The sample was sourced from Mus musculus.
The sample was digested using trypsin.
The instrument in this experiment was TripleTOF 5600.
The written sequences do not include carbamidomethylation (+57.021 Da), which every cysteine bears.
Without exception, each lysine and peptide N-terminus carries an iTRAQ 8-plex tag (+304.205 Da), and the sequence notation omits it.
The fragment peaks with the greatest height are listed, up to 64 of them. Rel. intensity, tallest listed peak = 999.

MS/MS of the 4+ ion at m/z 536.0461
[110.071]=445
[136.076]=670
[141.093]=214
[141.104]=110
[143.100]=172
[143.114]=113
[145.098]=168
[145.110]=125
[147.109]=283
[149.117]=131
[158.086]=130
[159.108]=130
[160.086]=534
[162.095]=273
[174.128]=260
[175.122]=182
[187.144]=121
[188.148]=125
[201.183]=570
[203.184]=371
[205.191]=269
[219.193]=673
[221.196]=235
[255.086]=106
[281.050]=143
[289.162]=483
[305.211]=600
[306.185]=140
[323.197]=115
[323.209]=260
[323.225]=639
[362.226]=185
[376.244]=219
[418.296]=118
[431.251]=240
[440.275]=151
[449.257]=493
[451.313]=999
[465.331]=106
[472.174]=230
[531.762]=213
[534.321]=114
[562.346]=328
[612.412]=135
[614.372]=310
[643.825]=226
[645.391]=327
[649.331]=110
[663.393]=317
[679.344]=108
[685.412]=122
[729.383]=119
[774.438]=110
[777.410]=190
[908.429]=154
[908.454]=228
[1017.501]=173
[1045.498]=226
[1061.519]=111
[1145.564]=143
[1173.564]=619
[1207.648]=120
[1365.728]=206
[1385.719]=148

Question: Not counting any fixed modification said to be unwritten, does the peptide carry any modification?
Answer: No modifications to list.

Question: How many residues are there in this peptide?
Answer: Residues: 13.

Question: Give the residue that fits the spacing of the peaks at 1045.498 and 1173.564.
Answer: Difference 128.066, in line with glutamine (Q) (residue mass 128.059).

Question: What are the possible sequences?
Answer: TNEQMHQLVAAYK
Certainty: almost certain, 99%

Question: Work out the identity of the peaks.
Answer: 110.071 (H immonium), 136.076 (Y immonium), 305.211 (intact tag), 451.313 (y1), 614.372 (y2), 643.825 (b8++), 685.412 (y3), 777.410 (b4), 908.454 (b5), 1017.501 (a6), 1045.498 (b6), 1145.564 (a7), 1173.564 (b7), 1385.719 (b9)

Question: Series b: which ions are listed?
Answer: b4, b5, b6, b7, b8 and b9.

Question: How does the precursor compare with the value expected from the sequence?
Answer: Theoretical m/z = 536.0463, thus error = -0.3 ppm.